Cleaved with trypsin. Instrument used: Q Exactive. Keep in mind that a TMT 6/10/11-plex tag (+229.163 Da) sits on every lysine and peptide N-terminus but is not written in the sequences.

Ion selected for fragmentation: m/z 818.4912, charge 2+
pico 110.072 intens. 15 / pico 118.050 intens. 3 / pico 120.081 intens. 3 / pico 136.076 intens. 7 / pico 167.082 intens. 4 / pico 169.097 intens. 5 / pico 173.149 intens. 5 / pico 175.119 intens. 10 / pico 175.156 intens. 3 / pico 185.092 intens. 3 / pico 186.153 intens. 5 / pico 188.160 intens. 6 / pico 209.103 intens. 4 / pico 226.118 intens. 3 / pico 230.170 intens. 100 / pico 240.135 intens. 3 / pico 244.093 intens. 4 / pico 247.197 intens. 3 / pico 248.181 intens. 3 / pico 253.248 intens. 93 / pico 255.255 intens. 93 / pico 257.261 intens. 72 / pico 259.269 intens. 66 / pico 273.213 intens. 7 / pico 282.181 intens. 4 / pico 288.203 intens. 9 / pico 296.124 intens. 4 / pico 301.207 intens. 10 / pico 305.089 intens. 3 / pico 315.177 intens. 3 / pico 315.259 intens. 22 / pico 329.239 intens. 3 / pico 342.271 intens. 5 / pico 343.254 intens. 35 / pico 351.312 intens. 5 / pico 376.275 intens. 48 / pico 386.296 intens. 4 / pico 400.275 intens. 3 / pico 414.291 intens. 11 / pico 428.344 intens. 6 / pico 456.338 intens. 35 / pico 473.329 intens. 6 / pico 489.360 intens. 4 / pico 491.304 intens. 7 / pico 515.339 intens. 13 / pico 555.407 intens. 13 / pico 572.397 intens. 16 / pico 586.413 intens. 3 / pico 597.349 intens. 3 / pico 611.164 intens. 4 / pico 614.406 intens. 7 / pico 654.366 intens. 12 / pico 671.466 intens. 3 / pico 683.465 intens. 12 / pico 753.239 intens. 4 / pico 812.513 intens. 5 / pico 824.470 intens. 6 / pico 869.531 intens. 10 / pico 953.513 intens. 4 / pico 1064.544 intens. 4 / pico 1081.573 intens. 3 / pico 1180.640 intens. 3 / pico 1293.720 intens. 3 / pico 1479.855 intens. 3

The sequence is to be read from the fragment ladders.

Taking the precursor at m/z 818.4912 with its charge of 2+, we get a neutral mass of 1634.968 Da.

Beginning at water plus a proton (19.018), read the y ions from the C-terminus:
y1 376.275: +357.257 = K(+229.16)
y2 491.304: +115.029 = D
y3 654.366: +163.062 = Y
y5 824.470: +170.104 = a gap that may be A + V, or G + L/I (this step gives no order)
y6 953.513: +129.043 = E
y7 1081.573: +128.060 = Q
y8 1180.640: +99.067 = V
y9 1293.720: +113.080 = L/I
Beyond the last y ion, up to the whole peptide (MH+): 342.26 = L/I with the terminal +229.16

The b ions, taken from the N-terminus, build up from a proton (1.007):
b1 343.254: +342.247 = L/I with the terminal +229.16
b2 456.338: +113.084 = L/I
b3 555.407: +99.069 = V
b4 683.465: +128.058 = Q
b5 812.513: +129.048 = E
b6 869.531: +57.018 = G

b 869.531 plus y 654.366 differs from the neutral mass plus two protons by 113.09 = L/I

The sequence assigned to this spectrum is ILVQEGIYDK, and its computed mass is 1634.965 Da. The steps do not tell L from I, so the letters chosen there are not shown by the ladders.

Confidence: confident
Peak identities: y1 (376.275), y2 (491.304), y3 (654.366), y5 (824.470), y6 (953.513), y7 (1081.573), y8 (1180.640), y9 (1293.720), b1 (343.254), b2 (456.338), b3 (555.407), b4 (683.465), b5 (812.513), b6 (869.531), y7-NH3 (1064.544), a1 (315.259), a2 (428.344), immonium Y (136.076), tag ion (230.170)